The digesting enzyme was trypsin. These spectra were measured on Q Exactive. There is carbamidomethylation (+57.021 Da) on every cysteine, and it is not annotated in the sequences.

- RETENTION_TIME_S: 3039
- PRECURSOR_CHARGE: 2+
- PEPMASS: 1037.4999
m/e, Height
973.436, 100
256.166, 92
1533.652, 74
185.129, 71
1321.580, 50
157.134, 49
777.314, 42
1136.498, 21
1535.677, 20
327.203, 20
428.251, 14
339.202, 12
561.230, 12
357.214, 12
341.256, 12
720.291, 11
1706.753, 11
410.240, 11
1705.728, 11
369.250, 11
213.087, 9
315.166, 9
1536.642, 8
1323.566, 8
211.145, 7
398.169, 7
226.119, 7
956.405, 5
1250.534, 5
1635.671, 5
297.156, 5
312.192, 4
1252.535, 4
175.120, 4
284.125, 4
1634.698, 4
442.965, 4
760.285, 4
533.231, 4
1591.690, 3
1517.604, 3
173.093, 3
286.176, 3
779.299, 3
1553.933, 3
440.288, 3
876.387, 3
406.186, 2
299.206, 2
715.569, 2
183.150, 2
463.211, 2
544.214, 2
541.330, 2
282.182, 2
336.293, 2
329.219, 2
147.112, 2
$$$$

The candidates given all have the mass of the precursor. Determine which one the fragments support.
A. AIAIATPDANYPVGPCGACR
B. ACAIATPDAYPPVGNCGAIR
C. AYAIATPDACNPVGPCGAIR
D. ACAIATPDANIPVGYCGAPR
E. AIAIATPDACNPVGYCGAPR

Final answer: A, AIAIATPDANYPVGPCGACR. Matched fragment ions of the b and y series: 18 for A, 1 for B, 1 for C, 1 for D and 11 for E.

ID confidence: confident
Peak identities: y(9) 973.436, b(3) 256.166, y(14) 1533.652, b(2) 185.129, y(12) 1321.580, a(2) 157.134, y(7) 777.314, y(10) 1136.498, internal PDANY 561.230, internal AIAT 357.214, a(4) 341.256, y(6) 720.291, y(16) 1705.728, b(4) 369.250, internal PD 213.087, internal PDAN 398.169, y(9)-NH3 956.405, y(11) 1250.534, y(1) 175.120, internal PDA 284.125, y(15) 1634.698, y(7)-NH3 760.285, internal AT 173.093, internal IAT 286.176, b(5) 440.288, y(8) 876.387, y(3) 406.186, y(4) 463.211, b(6) 541.330